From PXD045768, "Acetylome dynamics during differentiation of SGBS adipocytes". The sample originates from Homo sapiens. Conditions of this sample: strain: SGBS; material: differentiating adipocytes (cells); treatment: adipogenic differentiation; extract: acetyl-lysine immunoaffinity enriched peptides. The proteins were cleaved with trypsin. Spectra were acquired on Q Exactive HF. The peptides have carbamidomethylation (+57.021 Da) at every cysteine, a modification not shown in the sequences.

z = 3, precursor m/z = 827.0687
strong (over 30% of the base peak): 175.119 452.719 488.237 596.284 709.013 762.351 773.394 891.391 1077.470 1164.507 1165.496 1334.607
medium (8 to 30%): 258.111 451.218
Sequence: EAHLPPGAMAAVGLSWEECK(ac)QR
Assignment confidence: 0.90
Modified residues: acetylation on K20
Precursor error: +2.4 ppm
Backbone bonds with an ion: 9 of 21
Order not fixed by the main ion series: E1-A8, A11-V12, G13-L14, E18-Q21
Identified fragments: 175.12: y1, 452.72: b9++, 488.24: b10++, 762.35: y5, 773.39: b8, 891.39: y6, 1077.47: y7, 1164.51: y8, 1334.61: y10